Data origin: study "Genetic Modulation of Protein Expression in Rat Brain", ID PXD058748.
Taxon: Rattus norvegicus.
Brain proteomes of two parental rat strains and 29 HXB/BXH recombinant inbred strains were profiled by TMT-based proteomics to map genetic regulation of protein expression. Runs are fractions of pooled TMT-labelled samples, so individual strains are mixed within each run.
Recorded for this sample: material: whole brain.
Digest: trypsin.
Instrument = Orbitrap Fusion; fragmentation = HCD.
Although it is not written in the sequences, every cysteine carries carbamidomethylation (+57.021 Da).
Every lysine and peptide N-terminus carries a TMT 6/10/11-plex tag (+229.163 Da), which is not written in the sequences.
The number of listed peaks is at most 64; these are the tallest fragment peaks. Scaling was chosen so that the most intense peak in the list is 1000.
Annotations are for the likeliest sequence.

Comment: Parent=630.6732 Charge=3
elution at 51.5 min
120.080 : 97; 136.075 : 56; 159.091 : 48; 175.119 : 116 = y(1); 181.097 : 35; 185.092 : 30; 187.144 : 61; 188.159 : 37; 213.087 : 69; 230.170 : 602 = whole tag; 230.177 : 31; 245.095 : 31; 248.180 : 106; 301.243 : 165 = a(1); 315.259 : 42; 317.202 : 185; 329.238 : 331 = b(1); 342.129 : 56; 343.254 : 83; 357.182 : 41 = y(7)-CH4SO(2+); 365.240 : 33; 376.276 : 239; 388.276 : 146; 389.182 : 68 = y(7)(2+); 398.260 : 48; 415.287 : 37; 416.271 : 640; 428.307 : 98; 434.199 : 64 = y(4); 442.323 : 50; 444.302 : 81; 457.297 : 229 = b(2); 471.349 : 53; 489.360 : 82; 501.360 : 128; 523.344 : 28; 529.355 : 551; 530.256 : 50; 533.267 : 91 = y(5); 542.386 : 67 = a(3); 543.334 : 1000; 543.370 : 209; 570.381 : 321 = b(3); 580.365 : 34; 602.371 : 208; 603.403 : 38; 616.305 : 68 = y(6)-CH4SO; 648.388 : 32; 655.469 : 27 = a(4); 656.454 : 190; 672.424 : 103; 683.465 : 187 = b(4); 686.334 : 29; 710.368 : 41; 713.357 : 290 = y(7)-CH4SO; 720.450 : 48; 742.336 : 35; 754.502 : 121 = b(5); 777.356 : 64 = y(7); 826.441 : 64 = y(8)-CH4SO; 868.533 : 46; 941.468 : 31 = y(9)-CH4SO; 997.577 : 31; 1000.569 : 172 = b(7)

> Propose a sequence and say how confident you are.
VQLIAMDLPM(ox)VSGDR
Probability correct: 0.99

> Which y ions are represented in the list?
y1, y4, y5 and y7.